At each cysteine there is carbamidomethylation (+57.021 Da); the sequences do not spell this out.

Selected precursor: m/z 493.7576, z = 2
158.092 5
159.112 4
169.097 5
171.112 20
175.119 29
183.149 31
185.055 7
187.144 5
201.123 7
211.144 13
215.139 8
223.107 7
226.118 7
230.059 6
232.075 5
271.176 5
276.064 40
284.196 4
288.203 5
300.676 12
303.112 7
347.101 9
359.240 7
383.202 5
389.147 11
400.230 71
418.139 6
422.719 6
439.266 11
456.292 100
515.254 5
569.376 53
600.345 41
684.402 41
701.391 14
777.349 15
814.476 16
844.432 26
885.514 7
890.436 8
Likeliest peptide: AACDLPALR
Estimated probability: 99%
Lower-ranked matches: none in contention
Mods: only the fixed ones; Monoisotopic mass: 985.5015 Da; Precursor error: -0.9 ppm; Share of listed intensity explained: 61%; Bond coverage: 7 of 8; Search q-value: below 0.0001; Protein: Indole-3-glycerol phosphate synthase (trpC, Q5LRH7); Location: 112-120; Order taken from the database: none
Marked peaks: 175.12: y1, 288.20: y2, 359.24: y3, 456.29: y4, 569.38: y5, 684.40: y6, 844.43: y7, 422.72: y7(2+), 303.11: b3, 418.14: b4, 158.09: y1-17, 271.18: y2-17, 439.27: y4-17, 169.10: internal PA, 183.15: internal LP-28, 211.14: internal LP, 232.08: internal AC, 276.06: internal CD, 347.10: internal ACD, 389.15: internal CDL
Another precursor seems to contribute: VALTPQSLR, charge 2, m/z 492.79; its peaks: 171.11: b2, 284.20: b3, 600.35: y5, 701.39: y6, 814.48: y7, 885.51: y8

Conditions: Species in the dataset: Alteromonas macleodii and Ruegeria pomeroyi DSS-3. Conditions of this sample: strain: DSS-3; material: cells; medium: acetate. Proteins were digested with trypsin. Measured on Orbitrap Fusion.